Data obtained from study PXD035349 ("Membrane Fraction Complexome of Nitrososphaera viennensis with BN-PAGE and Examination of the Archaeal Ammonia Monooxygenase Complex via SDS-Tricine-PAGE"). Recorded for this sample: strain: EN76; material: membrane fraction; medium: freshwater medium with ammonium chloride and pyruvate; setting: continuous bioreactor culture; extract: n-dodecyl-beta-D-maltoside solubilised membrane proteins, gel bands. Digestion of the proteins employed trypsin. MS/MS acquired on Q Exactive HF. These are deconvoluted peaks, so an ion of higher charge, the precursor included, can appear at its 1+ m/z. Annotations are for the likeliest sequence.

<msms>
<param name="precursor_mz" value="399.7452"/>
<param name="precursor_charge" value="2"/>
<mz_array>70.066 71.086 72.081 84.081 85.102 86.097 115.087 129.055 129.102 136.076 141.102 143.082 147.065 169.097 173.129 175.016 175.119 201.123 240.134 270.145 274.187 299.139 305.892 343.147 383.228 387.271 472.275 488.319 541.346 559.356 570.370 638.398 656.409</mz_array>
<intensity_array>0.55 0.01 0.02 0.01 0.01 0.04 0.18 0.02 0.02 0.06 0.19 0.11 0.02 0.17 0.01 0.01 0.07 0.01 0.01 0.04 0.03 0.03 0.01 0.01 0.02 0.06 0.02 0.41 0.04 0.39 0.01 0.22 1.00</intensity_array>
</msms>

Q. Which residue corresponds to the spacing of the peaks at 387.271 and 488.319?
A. That is a gap of 101.048, so it matches threonine (T) (residue mass 101.048).

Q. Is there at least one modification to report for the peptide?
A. No, none.

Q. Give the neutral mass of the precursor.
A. 797.476 Da, where the mass equals 2 times (m/z − 1.00728).

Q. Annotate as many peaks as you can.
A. 175.119 y1 +R, 274.187 y2 +V, 387.271 y3 +L, 488.319 y4 +T, 559.356 y5 +A, 656.409 y6 +P, 143.082 b2 +AA, 240.134 b3 +P, 541.346 y5-H2O, 638.398 y6-H2O, 115.087 a2, 141.102 internal-AP-CO, 169.097 internal-AP, 270.145 internal-PAT, 383.228 internal-PATL, 70.066 immonium P, 72.081 immonium V, 86.097 immonium L/I

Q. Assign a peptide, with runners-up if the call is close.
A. AAPATLVR - 99%

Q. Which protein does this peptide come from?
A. Putative glycosyl transferase, family 4 (NVIE_013370, A0A060HG28), residues 288 to 295.